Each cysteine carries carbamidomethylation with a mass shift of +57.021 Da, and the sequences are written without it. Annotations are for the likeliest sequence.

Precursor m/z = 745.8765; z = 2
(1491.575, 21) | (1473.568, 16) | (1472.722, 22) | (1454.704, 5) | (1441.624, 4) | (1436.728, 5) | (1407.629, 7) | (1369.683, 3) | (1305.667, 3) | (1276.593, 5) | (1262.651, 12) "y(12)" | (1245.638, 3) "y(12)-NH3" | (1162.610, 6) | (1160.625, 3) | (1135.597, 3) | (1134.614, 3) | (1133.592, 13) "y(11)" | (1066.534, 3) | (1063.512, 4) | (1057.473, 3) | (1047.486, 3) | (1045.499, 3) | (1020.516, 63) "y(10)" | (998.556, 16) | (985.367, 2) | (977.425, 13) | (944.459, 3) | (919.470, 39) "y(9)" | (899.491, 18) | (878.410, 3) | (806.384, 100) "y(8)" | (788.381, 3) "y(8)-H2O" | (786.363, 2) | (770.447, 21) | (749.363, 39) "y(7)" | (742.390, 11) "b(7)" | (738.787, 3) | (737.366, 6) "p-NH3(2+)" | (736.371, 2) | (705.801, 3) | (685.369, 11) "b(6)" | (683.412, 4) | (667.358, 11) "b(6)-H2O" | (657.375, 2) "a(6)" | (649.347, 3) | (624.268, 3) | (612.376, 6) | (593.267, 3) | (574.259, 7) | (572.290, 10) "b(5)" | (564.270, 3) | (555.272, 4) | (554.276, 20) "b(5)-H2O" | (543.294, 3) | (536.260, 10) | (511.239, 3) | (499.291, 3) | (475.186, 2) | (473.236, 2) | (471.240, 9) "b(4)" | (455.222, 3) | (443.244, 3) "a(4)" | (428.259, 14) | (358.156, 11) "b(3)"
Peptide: EVEITIGPSSTETK, probability 0.90
Formula: C63H107N15O26
Calculated monoisotopic mass: 1489.7512 Da
Error: -8.5 ppm
Share of listed intensity explained: 57%
Bond coverage: 6 of 13
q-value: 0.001
Organism: Periconia digitata
Observed mass: 1489.738 Da

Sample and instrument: Sample: Periconia digitata. The protein sample was treated with trypsin for digestion. The mass spectrometer was timsTOF Pro.